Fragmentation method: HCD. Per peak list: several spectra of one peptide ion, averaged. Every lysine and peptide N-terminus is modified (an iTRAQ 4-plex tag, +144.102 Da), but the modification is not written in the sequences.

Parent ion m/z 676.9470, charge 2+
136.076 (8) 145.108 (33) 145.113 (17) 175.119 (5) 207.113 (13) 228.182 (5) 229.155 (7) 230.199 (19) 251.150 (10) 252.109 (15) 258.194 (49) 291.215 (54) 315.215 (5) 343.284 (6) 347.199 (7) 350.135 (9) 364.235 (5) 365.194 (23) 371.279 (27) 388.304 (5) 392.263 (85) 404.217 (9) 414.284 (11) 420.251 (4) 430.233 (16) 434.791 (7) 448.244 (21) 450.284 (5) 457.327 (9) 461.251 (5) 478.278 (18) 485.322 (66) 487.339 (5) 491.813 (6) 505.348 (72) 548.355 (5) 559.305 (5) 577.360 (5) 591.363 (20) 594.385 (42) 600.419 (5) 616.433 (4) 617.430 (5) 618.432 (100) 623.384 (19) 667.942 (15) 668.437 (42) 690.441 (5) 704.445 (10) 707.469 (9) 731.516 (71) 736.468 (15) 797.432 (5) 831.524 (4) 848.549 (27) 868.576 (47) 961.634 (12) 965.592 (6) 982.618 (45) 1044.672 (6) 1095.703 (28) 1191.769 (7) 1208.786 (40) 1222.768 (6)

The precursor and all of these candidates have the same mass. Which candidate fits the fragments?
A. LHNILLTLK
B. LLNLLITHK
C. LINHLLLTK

C, which is LINHLLLTK. For the b and y ions, the match counts are 8 for A, 10 for B and 16 for C.

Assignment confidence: 99%
Marked peaks: {"y1+": 291.215, "y2+": 392.263, "y3+": 505.348, "y4+": 618.432, "y5+": 731.516, "y6+": 868.576, "y6++": 434.791, "y7+": 982.618, "y7++": 491.813, "y8+": 1095.703, "y8++": 548.355, "b1+": 258.194, "b2+": 371.279, "b3+": 485.322, "b6+": 848.549, "b7+": 961.634, "y3-H2O+": 487.339, "y4-H2O+": 600.419, "y7-NH3+": 965.592, "b6-NH3+": 831.524, "b8-H2O+": 1044.672, "a1+": 230.199, "a2+": 343.284, "a3+": 457.327, "p-H2O++": 667.942, "p-NH3++": 668.437, "internal HL": 251.150, "internal NH": 252.109, "internal HLL": 364.235, "internal INH": 365.194, "internal INHL": 478.278, "whole tag": 145.108}